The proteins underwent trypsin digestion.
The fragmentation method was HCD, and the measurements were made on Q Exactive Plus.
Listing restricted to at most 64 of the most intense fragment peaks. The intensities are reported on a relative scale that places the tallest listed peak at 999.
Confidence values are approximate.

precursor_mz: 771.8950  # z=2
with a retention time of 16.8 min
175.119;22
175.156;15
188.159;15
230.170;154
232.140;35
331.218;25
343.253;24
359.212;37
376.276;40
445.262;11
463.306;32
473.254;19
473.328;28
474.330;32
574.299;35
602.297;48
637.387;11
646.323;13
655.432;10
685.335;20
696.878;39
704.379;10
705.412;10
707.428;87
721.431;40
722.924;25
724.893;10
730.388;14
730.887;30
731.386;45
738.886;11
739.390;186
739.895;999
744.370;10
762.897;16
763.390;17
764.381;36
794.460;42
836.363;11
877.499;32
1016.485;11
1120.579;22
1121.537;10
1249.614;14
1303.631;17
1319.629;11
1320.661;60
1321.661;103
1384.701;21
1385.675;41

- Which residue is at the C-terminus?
  Lysine, symbol K.

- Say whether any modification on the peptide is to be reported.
  Yes, it bears a TMT 6/10/11-plex tag on the N-terminus, oxidation on M4 and a TMT 6/10/11-plex tag on K9.

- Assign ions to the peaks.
  y1 +K[+229.1629] 376.276
y2 +S 463.306
y4 +PF 707.428
y5 +S 794.460
b1 +[+229.1629]-E 359.212
b2 +N 473.254
b3 +E 602.297
b5 +M[+15.9949]S 836.363
y6-CH4SO 877.499
y8-CH4SO 1120.579
b4-CH4SO 685.335
b7-CH4SO 1016.485
a1 331.218
a2 445.262
a3 574.299
precursor-CH4SO^2 739.895
precursor-H2O^2 762.897
tag ion 230.170

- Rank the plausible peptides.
    [+229.1629]-ENEM[+15.9949]SPFSK[+229.1629]	high